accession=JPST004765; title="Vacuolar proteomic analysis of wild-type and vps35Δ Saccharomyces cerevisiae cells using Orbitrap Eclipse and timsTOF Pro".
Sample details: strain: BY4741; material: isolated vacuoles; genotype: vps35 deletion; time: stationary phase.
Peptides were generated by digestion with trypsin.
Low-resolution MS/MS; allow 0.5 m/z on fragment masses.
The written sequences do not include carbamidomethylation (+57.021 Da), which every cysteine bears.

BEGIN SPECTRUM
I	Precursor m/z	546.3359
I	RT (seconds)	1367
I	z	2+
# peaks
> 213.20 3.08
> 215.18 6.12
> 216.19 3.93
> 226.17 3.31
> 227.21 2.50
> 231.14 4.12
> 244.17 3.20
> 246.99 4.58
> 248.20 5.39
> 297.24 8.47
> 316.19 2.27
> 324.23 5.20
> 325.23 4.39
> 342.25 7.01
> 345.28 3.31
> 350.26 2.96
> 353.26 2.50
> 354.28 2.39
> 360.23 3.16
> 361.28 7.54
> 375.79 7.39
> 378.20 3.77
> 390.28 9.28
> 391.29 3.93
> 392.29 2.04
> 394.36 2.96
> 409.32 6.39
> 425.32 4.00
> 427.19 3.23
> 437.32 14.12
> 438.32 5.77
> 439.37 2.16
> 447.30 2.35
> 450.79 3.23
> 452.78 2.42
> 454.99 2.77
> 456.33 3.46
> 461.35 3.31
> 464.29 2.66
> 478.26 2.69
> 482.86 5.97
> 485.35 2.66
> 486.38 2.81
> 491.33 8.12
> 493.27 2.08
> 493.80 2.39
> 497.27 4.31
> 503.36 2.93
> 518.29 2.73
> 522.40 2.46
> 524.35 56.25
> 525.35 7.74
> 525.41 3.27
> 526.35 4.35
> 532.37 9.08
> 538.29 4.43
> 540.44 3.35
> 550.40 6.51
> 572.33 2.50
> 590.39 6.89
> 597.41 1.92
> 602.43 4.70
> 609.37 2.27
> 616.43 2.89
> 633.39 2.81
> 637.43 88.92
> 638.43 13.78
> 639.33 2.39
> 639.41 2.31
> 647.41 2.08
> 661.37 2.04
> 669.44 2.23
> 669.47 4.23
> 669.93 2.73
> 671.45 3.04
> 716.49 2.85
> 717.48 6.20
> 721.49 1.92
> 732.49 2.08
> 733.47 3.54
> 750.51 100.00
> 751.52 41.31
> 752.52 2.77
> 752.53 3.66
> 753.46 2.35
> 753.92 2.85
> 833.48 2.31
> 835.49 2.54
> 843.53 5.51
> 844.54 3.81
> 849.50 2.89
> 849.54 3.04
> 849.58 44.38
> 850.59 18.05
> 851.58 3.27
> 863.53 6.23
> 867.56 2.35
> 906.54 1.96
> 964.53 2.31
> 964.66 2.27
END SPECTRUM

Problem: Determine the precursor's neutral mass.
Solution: 1090.657 Da [(m/z − 1.00728) × 2].

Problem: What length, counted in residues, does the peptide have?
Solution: Number of residues: 9.

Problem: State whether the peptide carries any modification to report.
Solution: The answer is no.

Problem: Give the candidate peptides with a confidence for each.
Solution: ELVLLYLTK, very strong

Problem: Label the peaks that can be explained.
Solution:
mz,ion
750.51,y6
637.43,y5
524.35,y4
849.58,y7
751.52,y6 iso1
850.59,y7 iso1
437.32,b4-H2O
638.43,y5 iso1
525.35,y4 iso1
361.28,y3
342.25,b3
550.40,b5-H2O
215.18,a2
438.32,b4-H2O iso1
248.20,y2
324.23,b3-H2O
231.14,y2-NH3
733.47,y6-NH3
732.49,y6-H2O

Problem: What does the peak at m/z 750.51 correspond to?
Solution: The identity of the m/z 750.51 peak is y6: the last 6 residues (LLYLTK), charge 1+.

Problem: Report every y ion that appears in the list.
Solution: y2, y3, y4, y5, y6 and y7.

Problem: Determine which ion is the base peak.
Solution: At m/z 750.51 the ion is y6, which denotes the last 6 residues (LLYLTK), charge 1+.

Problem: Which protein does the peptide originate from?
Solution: Telomere length regulator protein RIF1 (RIF1, P29539), residues 1195 to 1203.